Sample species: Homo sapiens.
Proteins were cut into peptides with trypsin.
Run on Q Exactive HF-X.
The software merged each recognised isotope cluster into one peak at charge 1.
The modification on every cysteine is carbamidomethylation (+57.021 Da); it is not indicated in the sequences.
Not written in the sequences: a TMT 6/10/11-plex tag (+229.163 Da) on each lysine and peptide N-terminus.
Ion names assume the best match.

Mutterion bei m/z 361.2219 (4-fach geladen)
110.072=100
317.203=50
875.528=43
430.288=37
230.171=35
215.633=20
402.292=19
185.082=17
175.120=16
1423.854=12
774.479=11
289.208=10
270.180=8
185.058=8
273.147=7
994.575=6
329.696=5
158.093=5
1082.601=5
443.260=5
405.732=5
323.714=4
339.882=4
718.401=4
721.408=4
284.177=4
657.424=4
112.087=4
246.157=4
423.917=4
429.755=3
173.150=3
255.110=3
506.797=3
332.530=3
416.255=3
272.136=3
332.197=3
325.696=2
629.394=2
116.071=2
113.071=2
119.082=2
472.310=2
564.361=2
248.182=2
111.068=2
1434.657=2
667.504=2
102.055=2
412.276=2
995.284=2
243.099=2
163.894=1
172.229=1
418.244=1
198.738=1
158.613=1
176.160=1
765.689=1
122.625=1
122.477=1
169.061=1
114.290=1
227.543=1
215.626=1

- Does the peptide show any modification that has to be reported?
  Modifications to report: none.

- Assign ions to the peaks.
  110.072 → imm H
112.087 → imm R-NH3
158.093 → y1-NH3
175.120 → y1
230.171 → whole tag
272.136 → y2-NH3
284.177 → b3²⁺
289.208 → a1
317.203 → b1
323.714 → y3²⁺
325.696 → b4-H2O²⁺
402.292 → a2
412.276 → b2-H2O
429.755 → y5-NH3²⁺
430.288 → b2
472.310 → internal KN
506.797 → y6²⁺
629.394 → y3-NH3
774.479 → y4
875.528 → y5
994.575 → y6-H2O

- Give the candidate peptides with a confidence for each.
  SLHTQKNR, 99%

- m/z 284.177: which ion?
  The annotation at m/z 284.177 is b3²⁺, which stands for the first 3 residues (SLH), charge 2+.

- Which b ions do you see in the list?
  b1, b2 and b3.

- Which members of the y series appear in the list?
  y1, y3, y4, y5 and y6.

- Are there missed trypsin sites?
  Yes: after K6 (1 in all).